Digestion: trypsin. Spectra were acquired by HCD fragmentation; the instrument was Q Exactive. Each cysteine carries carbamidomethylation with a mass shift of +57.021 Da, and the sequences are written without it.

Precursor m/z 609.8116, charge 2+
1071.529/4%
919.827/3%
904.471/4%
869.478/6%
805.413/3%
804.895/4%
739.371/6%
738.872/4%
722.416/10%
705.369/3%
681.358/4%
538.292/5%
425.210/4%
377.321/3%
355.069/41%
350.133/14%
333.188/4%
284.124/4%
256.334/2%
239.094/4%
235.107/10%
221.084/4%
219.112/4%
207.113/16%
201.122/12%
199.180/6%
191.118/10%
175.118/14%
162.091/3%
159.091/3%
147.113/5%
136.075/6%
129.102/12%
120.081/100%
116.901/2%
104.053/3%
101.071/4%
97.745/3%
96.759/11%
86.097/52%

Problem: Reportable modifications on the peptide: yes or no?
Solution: None to report.

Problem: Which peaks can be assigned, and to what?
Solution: y1 = 175.118; y3 = 425.210; y4 = 538.292; y6 = 722.416; y7 = 869.478; y9 = 1071.529; b2 = 235.107; b3 = 350.133; a2 = 207.113; imm L/I = 86.097; imm F = 120.081; imm Y = 136.075

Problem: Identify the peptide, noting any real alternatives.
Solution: FSDFLALYSR - 0.99

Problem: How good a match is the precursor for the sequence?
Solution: With a calculated m/z of 609.8113, the error comes to +0.5 ppm.

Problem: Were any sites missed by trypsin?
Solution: It has none.

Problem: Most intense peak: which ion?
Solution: m/z 120.081 is identified as imm F, representing the immonium ion of phenylalanine.

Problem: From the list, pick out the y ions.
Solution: y1, y3, y4, y6, y7 and y9.